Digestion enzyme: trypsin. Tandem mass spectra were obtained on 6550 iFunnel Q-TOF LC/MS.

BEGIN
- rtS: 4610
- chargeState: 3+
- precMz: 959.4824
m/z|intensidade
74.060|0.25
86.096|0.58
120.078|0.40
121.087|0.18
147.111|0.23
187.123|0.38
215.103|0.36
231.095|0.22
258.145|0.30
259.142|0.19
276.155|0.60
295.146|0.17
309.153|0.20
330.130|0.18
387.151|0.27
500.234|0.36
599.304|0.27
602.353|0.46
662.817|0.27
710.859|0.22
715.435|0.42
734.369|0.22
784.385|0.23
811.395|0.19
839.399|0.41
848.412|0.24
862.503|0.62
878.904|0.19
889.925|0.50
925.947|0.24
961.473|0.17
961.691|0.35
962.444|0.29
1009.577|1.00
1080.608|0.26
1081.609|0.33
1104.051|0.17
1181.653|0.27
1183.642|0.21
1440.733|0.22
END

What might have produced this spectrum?
DVDGIVITHGTDTLEETAFFLNLVEK
Confidence: confident

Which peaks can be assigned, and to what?
y(8) (1009.577); y(7) (862.503); y(2) (276.155); imm L/I (86.096); b(17)-H2O++ (889.925); y(5) (602.353); y(6) (715.435); b(16)-H2O++ (839.399); imm F (120.078); b(5) (500.234); b(2) (215.103); y(9) isotope (1081.609); y(2)-H2O (258.145); y(10) (1181.653); b(13)++ (662.817); b(6) (599.304); b(4) (387.151); y(9) (1080.608); y(1)++ (74.060); b(16)++ (848.412); y(1) (147.111); internal ET (231.095); b(3) (330.130); internal FF (295.146)